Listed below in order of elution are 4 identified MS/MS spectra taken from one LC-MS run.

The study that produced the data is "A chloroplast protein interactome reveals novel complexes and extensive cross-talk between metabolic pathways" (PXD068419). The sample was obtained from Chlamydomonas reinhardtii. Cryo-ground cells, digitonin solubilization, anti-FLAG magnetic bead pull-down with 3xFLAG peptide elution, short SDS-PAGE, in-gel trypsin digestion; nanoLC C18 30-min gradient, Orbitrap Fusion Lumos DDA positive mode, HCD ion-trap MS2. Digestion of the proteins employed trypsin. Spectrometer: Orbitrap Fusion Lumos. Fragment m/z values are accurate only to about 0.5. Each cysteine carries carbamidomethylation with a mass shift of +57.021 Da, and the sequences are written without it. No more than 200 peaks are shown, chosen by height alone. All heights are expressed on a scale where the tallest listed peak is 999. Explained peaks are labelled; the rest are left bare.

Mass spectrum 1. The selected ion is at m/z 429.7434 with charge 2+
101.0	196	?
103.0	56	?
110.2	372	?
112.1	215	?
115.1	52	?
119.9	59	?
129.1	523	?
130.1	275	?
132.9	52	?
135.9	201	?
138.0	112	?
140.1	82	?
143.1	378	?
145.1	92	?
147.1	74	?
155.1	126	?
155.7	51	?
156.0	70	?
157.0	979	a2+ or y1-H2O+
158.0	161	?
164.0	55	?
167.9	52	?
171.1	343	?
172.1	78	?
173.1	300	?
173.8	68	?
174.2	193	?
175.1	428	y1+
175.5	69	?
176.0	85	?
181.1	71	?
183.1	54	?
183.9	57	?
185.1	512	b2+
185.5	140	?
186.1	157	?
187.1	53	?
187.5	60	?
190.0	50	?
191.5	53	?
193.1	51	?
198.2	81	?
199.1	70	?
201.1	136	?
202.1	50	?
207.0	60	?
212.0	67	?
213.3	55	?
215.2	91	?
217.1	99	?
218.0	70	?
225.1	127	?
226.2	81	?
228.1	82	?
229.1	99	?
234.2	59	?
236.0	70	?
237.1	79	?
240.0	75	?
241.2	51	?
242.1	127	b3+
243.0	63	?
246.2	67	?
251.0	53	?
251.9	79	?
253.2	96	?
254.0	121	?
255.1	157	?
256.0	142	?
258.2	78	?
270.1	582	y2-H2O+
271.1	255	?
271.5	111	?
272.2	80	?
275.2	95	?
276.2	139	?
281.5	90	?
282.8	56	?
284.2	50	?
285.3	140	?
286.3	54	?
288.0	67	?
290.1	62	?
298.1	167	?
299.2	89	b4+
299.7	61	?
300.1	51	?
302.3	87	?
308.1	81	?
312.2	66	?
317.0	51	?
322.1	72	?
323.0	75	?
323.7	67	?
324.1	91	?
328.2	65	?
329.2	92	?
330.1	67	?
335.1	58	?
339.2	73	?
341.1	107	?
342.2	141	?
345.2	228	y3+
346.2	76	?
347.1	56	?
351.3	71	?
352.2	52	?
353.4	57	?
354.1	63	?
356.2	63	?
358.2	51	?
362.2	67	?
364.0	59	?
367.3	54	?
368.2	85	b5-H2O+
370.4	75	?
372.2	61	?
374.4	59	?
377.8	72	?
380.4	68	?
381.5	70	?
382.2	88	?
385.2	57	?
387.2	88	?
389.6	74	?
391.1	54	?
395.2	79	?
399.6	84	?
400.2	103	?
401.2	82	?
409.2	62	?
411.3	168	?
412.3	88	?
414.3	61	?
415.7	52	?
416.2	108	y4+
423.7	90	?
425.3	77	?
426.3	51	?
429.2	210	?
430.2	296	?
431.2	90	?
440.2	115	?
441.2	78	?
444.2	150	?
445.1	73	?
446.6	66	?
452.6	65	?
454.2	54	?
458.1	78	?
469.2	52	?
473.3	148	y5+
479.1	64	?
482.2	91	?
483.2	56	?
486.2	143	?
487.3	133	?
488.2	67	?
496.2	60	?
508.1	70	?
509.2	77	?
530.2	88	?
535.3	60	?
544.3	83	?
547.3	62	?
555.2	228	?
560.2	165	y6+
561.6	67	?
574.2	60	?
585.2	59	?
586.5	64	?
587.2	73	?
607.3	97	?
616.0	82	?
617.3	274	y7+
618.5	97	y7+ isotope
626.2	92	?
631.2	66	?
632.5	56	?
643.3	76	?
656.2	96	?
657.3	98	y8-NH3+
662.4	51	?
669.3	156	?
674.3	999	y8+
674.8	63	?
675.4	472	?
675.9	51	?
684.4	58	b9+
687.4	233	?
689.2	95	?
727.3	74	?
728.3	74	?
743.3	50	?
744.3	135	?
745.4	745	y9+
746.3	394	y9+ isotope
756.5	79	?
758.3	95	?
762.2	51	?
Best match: LAGGSGAGLR (secure, 99%)

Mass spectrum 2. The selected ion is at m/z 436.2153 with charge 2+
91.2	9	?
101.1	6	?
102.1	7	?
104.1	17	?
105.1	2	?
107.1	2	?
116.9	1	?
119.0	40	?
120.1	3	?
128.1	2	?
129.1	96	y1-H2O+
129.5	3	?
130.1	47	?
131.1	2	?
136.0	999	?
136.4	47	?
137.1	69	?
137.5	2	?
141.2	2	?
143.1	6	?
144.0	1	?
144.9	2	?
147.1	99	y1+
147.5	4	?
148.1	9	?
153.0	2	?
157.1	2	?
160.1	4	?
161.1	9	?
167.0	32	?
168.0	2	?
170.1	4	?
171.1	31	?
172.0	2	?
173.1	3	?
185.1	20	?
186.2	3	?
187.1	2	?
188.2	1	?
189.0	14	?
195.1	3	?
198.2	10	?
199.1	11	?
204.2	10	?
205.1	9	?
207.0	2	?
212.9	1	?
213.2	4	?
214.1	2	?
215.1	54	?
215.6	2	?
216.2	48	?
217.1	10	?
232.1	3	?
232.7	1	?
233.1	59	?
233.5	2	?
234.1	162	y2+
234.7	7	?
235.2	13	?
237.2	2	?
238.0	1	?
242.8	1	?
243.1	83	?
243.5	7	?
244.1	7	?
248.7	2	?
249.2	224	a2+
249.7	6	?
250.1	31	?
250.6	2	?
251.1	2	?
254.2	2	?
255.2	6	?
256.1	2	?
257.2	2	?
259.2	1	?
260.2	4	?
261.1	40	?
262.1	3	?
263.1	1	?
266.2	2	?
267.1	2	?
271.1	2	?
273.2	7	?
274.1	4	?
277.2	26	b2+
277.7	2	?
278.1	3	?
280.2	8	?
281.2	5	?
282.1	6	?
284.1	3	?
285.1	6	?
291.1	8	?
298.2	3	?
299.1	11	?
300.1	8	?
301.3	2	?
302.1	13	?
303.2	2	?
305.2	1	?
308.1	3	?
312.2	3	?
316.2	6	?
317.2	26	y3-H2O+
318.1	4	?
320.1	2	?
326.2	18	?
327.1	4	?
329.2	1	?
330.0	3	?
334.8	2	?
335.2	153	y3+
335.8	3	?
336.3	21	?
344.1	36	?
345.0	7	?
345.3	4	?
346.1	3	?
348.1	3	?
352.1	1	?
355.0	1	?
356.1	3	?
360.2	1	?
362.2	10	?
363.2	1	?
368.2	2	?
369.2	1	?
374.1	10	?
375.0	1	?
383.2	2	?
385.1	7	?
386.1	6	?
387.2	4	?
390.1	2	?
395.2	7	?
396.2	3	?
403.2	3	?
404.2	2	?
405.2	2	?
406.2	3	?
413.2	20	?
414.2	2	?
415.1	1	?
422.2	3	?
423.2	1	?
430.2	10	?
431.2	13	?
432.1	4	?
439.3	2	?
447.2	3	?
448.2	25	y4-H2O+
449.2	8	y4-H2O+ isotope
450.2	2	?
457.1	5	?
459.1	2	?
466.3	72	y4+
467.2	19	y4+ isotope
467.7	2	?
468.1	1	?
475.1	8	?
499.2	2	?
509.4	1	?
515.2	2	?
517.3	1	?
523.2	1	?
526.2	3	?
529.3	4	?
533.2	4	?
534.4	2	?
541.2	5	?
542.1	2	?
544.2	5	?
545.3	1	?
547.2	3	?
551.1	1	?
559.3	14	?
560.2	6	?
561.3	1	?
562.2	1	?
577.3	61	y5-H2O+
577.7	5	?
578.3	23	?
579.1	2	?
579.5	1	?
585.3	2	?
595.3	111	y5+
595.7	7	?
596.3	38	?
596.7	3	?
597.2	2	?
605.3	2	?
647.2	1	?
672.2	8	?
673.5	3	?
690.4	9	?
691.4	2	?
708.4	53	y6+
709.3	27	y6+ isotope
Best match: YLEMTSK (secure, 99%)

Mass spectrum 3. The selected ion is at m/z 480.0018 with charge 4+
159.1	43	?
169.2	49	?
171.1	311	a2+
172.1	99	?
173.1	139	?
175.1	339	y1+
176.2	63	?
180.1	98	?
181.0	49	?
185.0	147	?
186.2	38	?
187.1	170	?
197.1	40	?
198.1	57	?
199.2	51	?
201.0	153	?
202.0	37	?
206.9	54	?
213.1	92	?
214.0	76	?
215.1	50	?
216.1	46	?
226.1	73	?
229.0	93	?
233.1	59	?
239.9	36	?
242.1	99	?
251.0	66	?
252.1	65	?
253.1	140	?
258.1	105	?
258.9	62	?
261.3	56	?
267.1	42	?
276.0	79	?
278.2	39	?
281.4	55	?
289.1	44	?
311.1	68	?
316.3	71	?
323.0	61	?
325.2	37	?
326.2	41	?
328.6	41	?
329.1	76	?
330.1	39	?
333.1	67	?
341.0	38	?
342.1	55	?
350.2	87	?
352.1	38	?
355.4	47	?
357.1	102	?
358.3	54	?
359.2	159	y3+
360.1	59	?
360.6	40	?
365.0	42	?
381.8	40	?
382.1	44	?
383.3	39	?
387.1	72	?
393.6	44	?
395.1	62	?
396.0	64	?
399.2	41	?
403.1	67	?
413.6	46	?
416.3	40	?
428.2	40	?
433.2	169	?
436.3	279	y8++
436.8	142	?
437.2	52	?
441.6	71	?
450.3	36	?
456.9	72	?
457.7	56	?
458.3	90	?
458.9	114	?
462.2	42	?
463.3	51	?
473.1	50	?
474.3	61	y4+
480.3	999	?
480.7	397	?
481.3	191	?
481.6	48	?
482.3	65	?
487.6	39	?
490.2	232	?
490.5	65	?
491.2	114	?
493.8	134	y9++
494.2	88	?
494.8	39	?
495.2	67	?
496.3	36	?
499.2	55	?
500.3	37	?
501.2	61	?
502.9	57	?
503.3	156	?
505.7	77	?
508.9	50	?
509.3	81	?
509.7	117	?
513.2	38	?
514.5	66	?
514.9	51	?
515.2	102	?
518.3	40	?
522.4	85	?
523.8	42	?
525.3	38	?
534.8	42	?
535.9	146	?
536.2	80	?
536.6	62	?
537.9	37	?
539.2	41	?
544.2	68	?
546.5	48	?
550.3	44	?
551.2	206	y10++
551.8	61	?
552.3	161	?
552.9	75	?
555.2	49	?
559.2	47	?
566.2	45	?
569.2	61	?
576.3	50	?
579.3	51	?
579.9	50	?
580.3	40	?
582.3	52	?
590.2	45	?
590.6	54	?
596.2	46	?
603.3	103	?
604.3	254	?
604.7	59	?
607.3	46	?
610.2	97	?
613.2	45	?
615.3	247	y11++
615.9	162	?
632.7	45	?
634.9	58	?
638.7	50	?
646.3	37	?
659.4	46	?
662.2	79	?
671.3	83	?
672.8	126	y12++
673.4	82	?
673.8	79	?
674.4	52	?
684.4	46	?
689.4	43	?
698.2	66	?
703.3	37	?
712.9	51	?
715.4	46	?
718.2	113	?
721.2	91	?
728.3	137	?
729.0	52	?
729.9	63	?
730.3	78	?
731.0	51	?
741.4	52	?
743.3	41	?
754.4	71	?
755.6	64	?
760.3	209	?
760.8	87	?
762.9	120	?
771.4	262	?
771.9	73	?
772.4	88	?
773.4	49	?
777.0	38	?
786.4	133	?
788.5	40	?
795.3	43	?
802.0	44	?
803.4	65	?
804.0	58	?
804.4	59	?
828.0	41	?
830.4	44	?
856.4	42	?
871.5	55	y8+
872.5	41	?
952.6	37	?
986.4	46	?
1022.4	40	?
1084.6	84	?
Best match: VVIM[+15.9949]NDKDDVAARDLAR (secure, 98%)

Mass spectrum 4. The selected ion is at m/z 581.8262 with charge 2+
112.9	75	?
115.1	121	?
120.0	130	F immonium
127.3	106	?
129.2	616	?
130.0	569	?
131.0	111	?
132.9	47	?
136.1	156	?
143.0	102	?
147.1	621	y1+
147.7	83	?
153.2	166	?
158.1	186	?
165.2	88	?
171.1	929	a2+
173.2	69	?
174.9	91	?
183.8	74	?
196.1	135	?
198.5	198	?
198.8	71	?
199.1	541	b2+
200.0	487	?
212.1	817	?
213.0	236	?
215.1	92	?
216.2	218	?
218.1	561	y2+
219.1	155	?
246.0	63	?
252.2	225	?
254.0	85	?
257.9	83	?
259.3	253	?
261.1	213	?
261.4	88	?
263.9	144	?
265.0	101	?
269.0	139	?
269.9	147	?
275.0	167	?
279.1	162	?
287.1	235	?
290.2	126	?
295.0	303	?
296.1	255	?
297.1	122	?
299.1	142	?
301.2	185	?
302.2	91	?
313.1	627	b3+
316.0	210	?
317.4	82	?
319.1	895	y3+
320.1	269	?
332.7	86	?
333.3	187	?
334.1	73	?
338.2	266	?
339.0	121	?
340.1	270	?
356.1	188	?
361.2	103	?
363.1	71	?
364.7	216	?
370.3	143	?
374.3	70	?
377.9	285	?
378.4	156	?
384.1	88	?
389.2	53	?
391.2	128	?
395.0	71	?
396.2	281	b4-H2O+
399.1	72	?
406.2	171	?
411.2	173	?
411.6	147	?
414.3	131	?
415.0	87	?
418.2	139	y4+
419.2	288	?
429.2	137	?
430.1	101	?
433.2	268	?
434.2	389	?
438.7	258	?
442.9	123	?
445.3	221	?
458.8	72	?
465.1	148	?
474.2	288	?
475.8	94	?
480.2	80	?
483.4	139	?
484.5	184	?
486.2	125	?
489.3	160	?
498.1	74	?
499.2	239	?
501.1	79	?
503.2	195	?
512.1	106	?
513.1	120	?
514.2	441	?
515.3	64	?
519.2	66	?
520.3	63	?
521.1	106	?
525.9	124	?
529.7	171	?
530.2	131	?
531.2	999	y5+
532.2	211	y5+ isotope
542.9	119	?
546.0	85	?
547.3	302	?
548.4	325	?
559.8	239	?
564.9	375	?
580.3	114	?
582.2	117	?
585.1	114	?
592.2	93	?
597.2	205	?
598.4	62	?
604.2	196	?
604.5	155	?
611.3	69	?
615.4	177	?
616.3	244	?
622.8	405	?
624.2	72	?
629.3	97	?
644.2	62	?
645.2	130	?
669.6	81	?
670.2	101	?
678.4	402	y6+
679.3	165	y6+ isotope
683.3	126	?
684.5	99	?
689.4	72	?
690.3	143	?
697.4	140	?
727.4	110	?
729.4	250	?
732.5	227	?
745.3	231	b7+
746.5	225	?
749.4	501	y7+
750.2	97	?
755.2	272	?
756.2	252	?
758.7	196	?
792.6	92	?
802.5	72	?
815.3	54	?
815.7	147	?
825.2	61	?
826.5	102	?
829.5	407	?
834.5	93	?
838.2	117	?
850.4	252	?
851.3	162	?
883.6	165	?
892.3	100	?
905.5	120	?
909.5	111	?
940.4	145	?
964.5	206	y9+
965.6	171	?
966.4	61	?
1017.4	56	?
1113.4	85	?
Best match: TPNTAFIVTAK (secure, 99%)